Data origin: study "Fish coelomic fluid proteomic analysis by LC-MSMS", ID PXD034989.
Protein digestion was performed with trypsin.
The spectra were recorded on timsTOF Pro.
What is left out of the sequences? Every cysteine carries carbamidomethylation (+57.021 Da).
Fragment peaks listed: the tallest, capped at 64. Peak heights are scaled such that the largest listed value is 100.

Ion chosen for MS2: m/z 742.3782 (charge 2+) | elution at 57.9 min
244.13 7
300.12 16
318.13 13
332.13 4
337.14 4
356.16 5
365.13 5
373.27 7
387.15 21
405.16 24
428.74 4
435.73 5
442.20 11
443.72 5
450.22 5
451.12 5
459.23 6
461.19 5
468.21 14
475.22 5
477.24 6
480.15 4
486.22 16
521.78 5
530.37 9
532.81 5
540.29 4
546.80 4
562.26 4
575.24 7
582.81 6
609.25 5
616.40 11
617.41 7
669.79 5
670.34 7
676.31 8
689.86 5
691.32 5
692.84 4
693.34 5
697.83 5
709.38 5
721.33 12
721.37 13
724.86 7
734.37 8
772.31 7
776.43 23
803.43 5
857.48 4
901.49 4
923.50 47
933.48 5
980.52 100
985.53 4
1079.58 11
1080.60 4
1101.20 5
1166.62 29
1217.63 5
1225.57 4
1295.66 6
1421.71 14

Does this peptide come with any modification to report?
No, none to report.

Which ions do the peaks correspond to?
int. SVG 244.13 | b3-H2O 300.12 | b3 318.13 | int. GFC 365.13 | y3 373.27 | b4-H2O 387.15 | b4 405.16 | b5-H2O 486.22 | y10++ 540.29 | y6 616.40 | y13-H2O++ 689.86 | y7 776.43 | y8 923.50 | y9 980.52 | y10 1079.58 | y11 1166.62 | y12 1295.66

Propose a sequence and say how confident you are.
STESVGFCSGVILK (0.99)